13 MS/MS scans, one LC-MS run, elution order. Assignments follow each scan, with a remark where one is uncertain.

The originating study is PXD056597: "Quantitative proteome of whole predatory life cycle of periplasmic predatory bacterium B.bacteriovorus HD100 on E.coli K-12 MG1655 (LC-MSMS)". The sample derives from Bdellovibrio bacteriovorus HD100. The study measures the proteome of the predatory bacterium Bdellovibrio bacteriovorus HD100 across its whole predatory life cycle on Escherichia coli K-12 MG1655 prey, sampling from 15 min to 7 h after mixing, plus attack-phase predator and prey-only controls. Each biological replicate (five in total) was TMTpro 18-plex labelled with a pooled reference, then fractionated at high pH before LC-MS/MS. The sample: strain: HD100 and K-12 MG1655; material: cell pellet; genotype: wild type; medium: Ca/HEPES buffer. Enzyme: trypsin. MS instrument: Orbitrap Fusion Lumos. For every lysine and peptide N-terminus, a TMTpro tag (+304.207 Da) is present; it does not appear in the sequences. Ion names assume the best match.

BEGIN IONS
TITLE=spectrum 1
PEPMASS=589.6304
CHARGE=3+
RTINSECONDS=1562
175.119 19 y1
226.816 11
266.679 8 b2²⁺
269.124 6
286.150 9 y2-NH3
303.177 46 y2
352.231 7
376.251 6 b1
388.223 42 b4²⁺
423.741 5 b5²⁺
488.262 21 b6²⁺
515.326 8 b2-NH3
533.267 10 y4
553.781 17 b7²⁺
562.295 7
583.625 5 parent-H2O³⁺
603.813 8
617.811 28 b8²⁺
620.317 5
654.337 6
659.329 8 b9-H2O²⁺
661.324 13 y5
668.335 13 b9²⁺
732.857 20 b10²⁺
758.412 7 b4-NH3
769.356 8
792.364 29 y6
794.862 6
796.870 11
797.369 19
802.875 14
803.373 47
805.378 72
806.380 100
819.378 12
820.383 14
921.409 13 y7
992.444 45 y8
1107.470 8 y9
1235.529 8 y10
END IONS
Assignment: ARQDAEMQTEQR
Assignment confidence: 0.99
Share of listed intensity explained: 52%; Bonds covered: 11 of 11; Protein's organism: Bdellovibrio bacteriovorus; Residues the ladder does not order: none

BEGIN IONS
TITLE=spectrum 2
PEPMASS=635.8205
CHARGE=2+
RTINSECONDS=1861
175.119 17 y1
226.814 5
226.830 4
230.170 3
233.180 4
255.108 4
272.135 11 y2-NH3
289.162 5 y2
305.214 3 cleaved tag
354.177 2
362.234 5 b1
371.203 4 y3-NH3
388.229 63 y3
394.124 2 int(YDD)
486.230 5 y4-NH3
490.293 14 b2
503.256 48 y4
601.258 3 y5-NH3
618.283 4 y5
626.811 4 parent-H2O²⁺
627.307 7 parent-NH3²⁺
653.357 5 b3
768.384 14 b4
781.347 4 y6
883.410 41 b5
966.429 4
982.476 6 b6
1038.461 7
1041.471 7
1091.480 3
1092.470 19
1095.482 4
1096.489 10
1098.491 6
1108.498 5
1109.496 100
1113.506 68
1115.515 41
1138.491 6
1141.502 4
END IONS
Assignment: GQYDDVNR
Assignment confidence: 0.99
Share of listed intensity explained: 46%; Bonds covered: 7 of 7; Protein's organism: Bdellovibrio bacteriovorus; Residues the ladder does not order: none

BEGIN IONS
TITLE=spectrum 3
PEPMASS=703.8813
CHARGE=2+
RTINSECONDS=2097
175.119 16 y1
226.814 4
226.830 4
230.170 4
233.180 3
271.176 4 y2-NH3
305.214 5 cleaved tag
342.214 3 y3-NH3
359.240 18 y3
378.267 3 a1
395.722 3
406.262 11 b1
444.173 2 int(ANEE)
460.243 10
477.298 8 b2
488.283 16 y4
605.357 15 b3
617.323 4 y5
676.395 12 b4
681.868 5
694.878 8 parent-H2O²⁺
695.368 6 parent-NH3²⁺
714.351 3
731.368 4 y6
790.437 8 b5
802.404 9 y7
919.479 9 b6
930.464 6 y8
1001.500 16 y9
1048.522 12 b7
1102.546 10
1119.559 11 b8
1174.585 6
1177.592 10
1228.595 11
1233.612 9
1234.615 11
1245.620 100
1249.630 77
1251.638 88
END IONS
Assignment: TAQANEEALR
Assignment confidence: 0.99
Share of listed intensity explained: 36%; Bonds covered: 9 of 9; Protein's organism: Bdellovibrio bacteriovorus; Residues the ladder does not order: none

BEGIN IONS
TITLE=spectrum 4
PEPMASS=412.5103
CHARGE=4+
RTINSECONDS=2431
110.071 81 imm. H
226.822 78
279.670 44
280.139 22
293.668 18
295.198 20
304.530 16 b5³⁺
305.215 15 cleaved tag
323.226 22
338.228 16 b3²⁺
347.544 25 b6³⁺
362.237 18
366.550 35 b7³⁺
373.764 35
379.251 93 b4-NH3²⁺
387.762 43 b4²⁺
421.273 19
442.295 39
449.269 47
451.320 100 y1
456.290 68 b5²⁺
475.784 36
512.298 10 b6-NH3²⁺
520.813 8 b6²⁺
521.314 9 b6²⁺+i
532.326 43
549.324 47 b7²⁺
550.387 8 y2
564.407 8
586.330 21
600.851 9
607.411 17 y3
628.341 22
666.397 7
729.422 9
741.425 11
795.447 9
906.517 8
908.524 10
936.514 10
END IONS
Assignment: RLTVHEGVK
Assignment confidence: 0.98
Share of listed intensity explained: 51%; Bonds covered: 6 of 8; Protein's organism: Bdellovibrio bacteriovorus; Residues the ladder does not order: R1-T3

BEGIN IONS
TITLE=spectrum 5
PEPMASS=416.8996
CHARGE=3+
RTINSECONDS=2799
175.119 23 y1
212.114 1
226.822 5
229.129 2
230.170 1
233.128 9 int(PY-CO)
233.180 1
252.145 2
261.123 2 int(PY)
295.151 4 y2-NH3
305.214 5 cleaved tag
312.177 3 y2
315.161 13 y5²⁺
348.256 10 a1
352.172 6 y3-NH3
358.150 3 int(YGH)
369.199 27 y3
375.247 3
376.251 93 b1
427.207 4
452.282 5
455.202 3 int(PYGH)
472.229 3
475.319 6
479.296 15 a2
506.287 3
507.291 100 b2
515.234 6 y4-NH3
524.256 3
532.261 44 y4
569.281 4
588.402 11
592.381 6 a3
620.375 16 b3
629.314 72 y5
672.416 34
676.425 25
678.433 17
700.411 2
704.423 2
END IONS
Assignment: AMIPYGHR
Assignment confidence: 0.99
Share of listed intensity explained: 77%; Bonds covered: 7 of 7; Protein's organism: Bdellovibrio bacteriovorus; Residues the ladder does not order: none

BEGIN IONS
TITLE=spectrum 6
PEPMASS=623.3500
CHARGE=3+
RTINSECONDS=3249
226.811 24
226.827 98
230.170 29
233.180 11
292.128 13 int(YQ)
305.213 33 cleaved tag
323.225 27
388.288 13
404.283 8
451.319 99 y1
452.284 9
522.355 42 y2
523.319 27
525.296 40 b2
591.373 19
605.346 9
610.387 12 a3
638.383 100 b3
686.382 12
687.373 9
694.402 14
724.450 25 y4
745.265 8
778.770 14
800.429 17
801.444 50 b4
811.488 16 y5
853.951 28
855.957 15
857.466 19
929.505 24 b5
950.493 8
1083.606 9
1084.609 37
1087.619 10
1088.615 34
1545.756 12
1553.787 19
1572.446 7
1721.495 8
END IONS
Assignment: YGIYQQSTTAK
Assignment confidence: 0.99
Share of listed intensity explained: 45%; Bonds covered: 8 of 10; Protein's organism: Bdellovibrio bacteriovorus; Residues the ladder does not order: Y1-G2

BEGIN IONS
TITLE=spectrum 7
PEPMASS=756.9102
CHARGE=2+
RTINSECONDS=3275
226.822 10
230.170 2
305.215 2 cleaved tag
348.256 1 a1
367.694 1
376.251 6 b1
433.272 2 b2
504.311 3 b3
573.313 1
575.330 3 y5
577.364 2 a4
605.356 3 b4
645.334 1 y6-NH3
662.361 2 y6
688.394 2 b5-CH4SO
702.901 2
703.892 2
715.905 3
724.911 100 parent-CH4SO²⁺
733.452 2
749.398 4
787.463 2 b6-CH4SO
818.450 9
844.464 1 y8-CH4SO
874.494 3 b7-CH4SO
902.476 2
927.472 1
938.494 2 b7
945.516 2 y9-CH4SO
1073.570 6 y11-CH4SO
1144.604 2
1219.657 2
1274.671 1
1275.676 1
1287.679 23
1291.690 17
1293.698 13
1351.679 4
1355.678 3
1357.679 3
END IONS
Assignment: AGATM[Oxidation]VSPFVGR
Assignment confidence: 0.90
Share of listed intensity explained: 57%; Bonds covered: 6 of 11; Protein's organism: Bdellovibrio bacteriovorus; Residues the ladder does not order: M5-V6, P8-R12

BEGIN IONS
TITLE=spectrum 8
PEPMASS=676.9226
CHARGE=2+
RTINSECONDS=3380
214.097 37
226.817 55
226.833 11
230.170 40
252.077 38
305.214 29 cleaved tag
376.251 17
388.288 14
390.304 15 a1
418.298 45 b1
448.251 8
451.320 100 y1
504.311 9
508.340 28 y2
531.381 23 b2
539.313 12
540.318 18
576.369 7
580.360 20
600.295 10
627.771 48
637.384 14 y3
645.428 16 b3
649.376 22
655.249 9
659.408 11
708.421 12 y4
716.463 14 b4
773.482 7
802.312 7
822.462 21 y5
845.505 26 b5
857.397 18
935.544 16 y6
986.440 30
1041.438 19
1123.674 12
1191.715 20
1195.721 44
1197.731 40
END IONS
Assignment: LINAEGK
Assignment confidence: 0.75
Other possibilities: IINAEGK - 0.25

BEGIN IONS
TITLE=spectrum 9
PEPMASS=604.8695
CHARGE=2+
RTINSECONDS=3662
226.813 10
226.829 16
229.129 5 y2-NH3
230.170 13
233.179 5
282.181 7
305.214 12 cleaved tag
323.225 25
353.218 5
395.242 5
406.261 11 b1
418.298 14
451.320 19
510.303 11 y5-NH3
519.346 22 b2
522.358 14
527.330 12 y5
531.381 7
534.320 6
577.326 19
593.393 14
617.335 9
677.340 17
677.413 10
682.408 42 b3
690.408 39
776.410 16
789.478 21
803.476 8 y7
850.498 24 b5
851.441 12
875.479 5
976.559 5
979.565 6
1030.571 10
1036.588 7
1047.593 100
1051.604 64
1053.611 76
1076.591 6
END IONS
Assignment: TLYPALAR
Assignment confidence: 0.95
Share of listed intensity explained: 20%; Bonds covered: 4 of 7; Protein's organism: Bdellovibrio bacteriovorus; Residues the ladder does not order: P4-A5, L6-R8
Likely also present: SAGGIVLTGSAAAK/3 at m/z 604.37, with 451.32 y1 | 522.36 y2 | 577.33 b4 | 593.39 y3 | 690.41 b5 | 789.48 b6

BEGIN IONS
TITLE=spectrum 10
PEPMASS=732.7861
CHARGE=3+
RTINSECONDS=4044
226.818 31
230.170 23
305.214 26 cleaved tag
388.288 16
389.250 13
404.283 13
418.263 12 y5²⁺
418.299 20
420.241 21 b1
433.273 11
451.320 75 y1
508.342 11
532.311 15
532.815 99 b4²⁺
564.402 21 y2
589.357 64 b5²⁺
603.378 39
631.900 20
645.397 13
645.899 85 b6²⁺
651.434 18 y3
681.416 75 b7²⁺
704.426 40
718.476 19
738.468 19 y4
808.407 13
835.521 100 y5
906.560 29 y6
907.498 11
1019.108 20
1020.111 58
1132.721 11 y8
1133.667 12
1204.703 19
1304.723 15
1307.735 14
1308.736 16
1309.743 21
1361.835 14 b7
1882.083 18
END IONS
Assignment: DKPDLLAPSSIK
Assignment confidence: 0.99
Share of listed intensity explained: 57%; Bonds covered: 9 of 11; Protein's organism: Bdellovibrio bacteriovorus; Residues the ladder does not order: K2-D4

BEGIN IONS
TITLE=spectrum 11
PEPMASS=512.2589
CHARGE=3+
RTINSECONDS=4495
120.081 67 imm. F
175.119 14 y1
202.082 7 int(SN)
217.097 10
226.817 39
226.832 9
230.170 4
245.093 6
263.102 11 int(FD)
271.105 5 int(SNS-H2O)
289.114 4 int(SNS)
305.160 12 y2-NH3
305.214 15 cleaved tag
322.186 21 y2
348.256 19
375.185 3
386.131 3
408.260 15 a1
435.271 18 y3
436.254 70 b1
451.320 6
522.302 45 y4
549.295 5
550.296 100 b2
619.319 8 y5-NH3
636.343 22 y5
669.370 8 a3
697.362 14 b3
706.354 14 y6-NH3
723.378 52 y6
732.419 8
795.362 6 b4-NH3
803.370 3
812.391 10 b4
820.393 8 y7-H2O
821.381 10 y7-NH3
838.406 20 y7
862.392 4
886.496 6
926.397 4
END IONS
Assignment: MNFDSNSLFR
Assignment confidence: 0.99
Share of listed intensity explained: 82%; Bonds covered: 9 of 9; Protein's organism: Bdellovibrio bacteriovorus; Residues the ladder does not order: none

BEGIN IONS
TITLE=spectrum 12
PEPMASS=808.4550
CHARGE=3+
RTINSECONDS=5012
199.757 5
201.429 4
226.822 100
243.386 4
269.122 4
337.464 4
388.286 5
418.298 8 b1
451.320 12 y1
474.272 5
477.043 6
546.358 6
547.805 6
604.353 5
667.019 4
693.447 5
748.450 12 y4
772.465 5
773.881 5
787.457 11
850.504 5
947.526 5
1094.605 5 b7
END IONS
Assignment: LGLTEEFILAM[Oxidation]HPEAK
Assignment confidence: 0.90
Share of listed intensity explained: 16%; Bonds covered: 4 of 15; Protein's organism: Bdellovibrio bacteriovorus; Residues the ladder does not order: G2-F7, I8-H12, P13-A15

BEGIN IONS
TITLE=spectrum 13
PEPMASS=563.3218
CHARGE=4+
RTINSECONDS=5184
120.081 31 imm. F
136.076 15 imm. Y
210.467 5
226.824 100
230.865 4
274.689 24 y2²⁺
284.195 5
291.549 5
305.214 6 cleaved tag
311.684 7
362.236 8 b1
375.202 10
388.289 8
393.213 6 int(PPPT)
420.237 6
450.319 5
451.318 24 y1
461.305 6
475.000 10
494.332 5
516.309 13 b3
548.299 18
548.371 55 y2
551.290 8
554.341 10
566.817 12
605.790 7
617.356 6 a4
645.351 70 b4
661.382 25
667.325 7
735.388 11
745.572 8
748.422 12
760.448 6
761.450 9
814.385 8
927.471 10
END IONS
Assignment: GPGEPPPTLLEYFPK
Assignment confidence: 0.90
Share of listed intensity explained: 44%; Bonds covered: 5 of 14; Protein's organism: Bdellovibrio bacteriovorus; Residues the ladder does not order: P2-G3, P5-F13